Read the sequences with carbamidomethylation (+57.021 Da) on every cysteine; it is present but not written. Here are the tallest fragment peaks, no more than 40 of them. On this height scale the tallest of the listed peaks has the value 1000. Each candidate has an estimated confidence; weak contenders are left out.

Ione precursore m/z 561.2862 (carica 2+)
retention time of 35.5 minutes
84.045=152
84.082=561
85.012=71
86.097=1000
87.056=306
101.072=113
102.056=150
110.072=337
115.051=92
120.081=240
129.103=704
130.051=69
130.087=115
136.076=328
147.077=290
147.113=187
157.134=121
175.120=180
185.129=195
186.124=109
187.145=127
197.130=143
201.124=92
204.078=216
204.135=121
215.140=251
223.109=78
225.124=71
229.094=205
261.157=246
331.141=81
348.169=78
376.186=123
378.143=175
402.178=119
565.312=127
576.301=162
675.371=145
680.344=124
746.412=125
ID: GGNFAVTVDGGK
Conf.: high
Other possibilities: none found
Modifications: none
Matched intensity: 42%
Bond coverage: 9 of 11
Residues the ladder does not order: T7-V8
Peak labels:
| m/z | ion |
|---|---|
| 147.113 | y1 |
| 204.135 | y2 |
| 261.157 | y3 |
| 376.186 | y4 |
| 576.301 | y6 |
| 675.371 | y7 |
| 746.412 | y8 |
| 115.051 | b2 |
| 229.094 | b3 |
| 129.103 | y1-H2O |
| 130.087 | y1-NH3 |
| 186.124 | y2-H2O |
| 87.056 | a2 |
| 84.082 | immonium K-NH3 |
| 120.081 | immonium F |

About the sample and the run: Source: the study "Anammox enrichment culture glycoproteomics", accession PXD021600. Organisms in this study: Candidatus Kuenenia stuttgartensis and Candidatus Brocadia sapporoensis. Proteins were cut into peptides with trypsin. Precursors were fragmented using HCD; instrument: Q Exactive.